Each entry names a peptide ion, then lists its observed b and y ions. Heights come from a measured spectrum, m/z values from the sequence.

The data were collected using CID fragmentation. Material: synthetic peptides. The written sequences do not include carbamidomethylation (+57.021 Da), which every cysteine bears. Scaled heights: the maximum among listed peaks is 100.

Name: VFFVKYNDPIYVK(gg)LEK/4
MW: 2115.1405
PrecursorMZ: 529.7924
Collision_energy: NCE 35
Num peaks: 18
247.144 7 b(2)
276.155 1 y(2)
365.727 1 y(5)++
389.239 3 y(3)
447.258 5 y(6)++
507.258 2 b(8)++
552.327 7 y(8)++
555.785 2 b(9)++
574.986 5 y(13)+++
612.327 3 b(10)++
624.008 100 y(14)+++
631.377 5 y(4)
673.031 20 y(15)+++
693.858 2 b(11)++
730.446 3 y(5)
861.975 1 y(13)++
864.461 1 b(13)++
893.509 4 y(6)

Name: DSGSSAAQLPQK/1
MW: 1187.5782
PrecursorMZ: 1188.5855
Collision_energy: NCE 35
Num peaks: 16
372.224 45 y(3)
434.152 3 b(5)
485.308 36 y(4)
505.189 5 b(6)
576.226 10 b(7)
613.367 15 y(5)
684.404 29 y(6)
704.285 19 b(8)
755.441 10 y(7)
817.369 72 b(9)
842.473 10 y(8)
914.421 3 b(10)
929.505 7 y(9)
986.527 17 y(10)
1042.480 5 b(11)
1073.559 100 y(11)

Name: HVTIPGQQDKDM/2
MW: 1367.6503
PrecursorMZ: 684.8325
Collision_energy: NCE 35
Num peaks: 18
237.135 26 b(2)
338.182 6 b(3)
393.180 4 y(3)
451.266 17 b(4)
508.207 4 y(4)
605.341 1 b(6)
610.307 31 b(11)++
616.303 2 y(11)++
636.266 4 y(5)
733.399 4 b(7)
821.346 3 y(7)
861.458 6 b(8)
918.399 100 y(8)
976.485 10 b(9)
1031.483 12 y(9)
1104.580 3 b(10)
1132.530 63 y(10)
1231.599 7 y(11)

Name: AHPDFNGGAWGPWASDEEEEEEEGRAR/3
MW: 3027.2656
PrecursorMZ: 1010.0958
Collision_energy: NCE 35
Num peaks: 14
682.294 2 b(6)
739.316 1 b(7)
867.374 1 b(9)
959.906 4 y(16)++
975.449 1 y(8)
988.417 17 y(17)++
1053.454 2 b(10)
1081.457 10 y(18)++
1145.486 4 y(20)++
1173.997 8 y(21)++
1231.018 7 y(22)++
1304.552 11 y(23)++
1362.577 4 y(11)
1410.592 100 y(25)++

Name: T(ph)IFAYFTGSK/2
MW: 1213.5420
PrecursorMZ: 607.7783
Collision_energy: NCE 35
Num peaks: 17
234.145 3 y(2)
291.166 10 y(3)
295.105 17 b(2)
387.195 2 y(7)++
392.214 17 y(4)
442.174 34 b(3)
460.729 25 y(8)++
513.211 21 b(4)
517.271 6 y(9)++
539.282 42 y(5)
676.274 10 b(5)
702.346 51 y(6)
773.383 55 y(7)
823.343 2 b(6)
920.451 100 y(8)
1033.535 7 y(9)
1068.444 3 b(9)